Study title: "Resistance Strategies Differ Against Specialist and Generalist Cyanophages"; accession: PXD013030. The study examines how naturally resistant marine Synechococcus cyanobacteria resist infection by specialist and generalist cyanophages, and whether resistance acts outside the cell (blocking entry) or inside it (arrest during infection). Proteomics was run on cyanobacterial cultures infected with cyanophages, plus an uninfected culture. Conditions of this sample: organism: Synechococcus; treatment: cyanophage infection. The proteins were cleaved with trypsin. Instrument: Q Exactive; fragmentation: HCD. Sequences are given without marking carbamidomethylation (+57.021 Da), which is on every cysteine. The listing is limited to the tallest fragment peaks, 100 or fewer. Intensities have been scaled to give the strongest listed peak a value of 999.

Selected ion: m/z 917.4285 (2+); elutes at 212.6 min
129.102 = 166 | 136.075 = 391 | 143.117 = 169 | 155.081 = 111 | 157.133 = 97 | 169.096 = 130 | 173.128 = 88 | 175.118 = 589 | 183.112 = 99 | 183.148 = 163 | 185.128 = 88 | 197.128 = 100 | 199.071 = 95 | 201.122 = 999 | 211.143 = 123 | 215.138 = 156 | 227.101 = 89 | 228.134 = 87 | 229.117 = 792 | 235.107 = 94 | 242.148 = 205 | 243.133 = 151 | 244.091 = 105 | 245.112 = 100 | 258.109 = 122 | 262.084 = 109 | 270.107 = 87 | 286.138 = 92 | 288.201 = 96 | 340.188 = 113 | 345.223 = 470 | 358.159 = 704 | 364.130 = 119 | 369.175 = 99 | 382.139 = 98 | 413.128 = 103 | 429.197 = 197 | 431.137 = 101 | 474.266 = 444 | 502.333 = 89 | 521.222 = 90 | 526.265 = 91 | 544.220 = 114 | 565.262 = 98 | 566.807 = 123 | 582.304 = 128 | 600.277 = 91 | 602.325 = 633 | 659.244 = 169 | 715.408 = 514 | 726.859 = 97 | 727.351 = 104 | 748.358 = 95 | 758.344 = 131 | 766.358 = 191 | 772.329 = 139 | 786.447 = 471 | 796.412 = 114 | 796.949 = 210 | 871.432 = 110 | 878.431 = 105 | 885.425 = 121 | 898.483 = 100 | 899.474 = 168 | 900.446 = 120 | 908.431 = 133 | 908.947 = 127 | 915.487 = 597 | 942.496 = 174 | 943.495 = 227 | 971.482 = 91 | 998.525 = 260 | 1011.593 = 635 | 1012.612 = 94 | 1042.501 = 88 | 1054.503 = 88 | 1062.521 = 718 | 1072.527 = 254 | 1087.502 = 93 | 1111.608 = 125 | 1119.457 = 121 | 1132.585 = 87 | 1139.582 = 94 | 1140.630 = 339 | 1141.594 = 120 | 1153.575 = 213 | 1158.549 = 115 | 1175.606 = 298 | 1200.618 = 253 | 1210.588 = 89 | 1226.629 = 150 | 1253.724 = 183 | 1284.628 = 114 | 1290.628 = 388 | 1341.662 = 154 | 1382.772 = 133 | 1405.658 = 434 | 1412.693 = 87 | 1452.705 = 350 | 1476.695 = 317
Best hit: DLEADDLM[Oxidation]EALQEGLR (99%)
Molecular formula: C75H124N20O31S; Monoisotopic mass: 1832.8462 Da; Share of listed intensity explained: 55%
Ions assigned:
175.118 → y1
288.201 → y2
345.223 → y3
474.266 → y4
602.325 → y5
715.408 → y6
786.447 → y7
915.487 → y8
1062.521 → y9
1175.606 → y10
1290.628 → y11
1405.658 → y12
1476.695 → y13
229.117 → b2
358.159 → b3
429.197 → b4
544.220 → b5
659.244 → b6
772.329 → b7
1119.457 → b10
998.525 → y9-CH4SO
1111.608 → y10-CH4SO
1226.629 → y11-CH4SO
1341.662 → y12-CH4SO
1412.693 → y13-CH4SO
201.122 → a2
885.425 → prec-CH4SO^2+
908.431 → prec-H2O^2+
157.133 → AL-CO internal
185.128 → AL internal
215.138 → LE-CO internal
242.148 → LQ internal
243.133 → LE internal
258.109 → QE internal
431.137 → EADD internal